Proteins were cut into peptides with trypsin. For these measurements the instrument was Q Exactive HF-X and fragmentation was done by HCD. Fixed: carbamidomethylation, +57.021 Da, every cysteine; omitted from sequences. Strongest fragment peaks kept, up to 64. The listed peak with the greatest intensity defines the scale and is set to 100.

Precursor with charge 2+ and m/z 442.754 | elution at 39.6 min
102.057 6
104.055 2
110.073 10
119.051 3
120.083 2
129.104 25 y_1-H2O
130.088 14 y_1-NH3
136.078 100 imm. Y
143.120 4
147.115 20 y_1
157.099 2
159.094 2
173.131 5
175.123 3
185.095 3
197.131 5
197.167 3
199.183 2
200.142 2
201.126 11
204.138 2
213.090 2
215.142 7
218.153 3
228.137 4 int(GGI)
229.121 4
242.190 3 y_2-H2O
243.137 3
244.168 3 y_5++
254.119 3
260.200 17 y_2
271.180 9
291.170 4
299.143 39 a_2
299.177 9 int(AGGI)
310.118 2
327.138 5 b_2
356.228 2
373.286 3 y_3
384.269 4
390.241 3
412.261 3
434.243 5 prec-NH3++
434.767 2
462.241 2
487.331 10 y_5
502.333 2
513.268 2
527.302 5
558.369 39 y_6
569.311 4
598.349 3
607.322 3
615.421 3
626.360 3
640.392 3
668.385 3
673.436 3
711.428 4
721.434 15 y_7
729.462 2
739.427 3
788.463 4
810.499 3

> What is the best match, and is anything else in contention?
- YYAGGILK (99%)

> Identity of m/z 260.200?
The peak at m/z 260.200 comes from y_2, that is, the last 2 residues (LK), charge 1+.

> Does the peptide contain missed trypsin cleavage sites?
There are none.